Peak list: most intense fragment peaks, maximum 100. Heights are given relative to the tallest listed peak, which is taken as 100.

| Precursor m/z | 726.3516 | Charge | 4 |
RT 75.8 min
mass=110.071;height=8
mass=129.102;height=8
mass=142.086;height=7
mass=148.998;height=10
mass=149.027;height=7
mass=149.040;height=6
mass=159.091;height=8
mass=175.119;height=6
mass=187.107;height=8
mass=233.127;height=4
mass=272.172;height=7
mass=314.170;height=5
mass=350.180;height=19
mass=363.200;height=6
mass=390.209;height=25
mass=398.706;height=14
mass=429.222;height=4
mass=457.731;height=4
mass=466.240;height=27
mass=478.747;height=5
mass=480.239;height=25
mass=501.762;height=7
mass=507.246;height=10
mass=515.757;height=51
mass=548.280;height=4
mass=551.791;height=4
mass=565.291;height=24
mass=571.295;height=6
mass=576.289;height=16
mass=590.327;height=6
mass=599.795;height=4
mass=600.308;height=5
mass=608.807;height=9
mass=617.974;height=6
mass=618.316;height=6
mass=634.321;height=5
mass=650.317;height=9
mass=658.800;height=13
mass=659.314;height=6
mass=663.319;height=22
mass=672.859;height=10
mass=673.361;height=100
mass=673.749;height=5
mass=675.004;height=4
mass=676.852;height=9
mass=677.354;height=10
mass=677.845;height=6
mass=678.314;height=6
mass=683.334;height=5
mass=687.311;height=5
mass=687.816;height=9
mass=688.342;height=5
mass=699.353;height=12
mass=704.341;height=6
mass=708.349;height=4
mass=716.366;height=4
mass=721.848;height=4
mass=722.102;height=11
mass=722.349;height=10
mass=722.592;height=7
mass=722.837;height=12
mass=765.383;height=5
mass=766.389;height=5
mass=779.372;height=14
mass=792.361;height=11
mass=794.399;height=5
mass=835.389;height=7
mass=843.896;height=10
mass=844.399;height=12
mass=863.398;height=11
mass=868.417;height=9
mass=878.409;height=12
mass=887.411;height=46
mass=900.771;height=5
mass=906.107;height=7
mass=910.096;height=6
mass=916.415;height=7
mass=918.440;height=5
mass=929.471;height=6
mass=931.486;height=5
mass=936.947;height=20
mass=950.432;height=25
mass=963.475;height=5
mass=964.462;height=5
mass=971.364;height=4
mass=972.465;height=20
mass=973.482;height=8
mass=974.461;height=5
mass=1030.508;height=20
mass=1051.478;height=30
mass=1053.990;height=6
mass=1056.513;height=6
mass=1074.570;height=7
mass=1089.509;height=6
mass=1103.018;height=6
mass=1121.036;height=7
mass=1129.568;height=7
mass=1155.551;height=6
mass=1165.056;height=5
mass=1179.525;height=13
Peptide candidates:
* K(cm)NNRQPYAVSELAGHQTSAESWGTGR, moderate, 70%
* something unlisted, very low, 30%
Neutral mass: 2901.377 Da
Assignments:
m/z 175.119: y1
m/z 390.209: y4
m/z 576.289: y5
m/z 663.319: y6
m/z 792.361: y7
m/z 863.398: y8
m/z 950.432: y9
m/z 1051.478: y10
m/z 658.800: y12^2
m/z 687.311: y13^2
m/z 722.837: y14^2
m/z 779.372: y15^2
m/z 843.896: y16^2
m/z 887.411: y17^2
m/z 936.947: y18^2
m/z 972.465: y19^2
m/z 1053.990: y20^2
m/z 906.107: y25^3
m/z 571.295: b4
m/z 699.353: b5
m/z 350.180: b5^2
m/z 398.706: b6^2
m/z 480.239: b7^2
m/z 1030.508: b8
m/z 515.757: b8^2
m/z 1129.568: b9
m/z 565.291: b9^2
m/z 608.807: b10^2
m/z 765.383: b13^2
m/z 617.974: b16^3
m/z 704.341: b19^3
m/z 910.096: b25^3
m/z 678.314: y13-H2O^2
m/z 835.389: y16-NH3^2
m/z 878.409: y17-H2O^2
m/z 507.246: b8-NH3^2
m/z 599.795: b10-H2O^2
m/z 1155.551: b21-NH3^2
m/z 721.848: precursor-H2O^4
m/z 722.102: precursor-NH3^4
m/z 187.107: internal VS
m/z 314.170: internal ELA
m/z 110.071: H immonium
m/z 159.091: W immonium
m/z 722.349: precursor-NH3^4+i
m/z 844.399: y16^2+i

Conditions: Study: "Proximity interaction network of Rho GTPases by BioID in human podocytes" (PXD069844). Sample origin: Homo sapiens. Experimental condition: material: immortalized podocytes, streptavidin pulldown; treatment: BioID bait Cdc42; genotype: wild type. Proteolysis: trypsin. Data acquired on Orbitrap Fusion.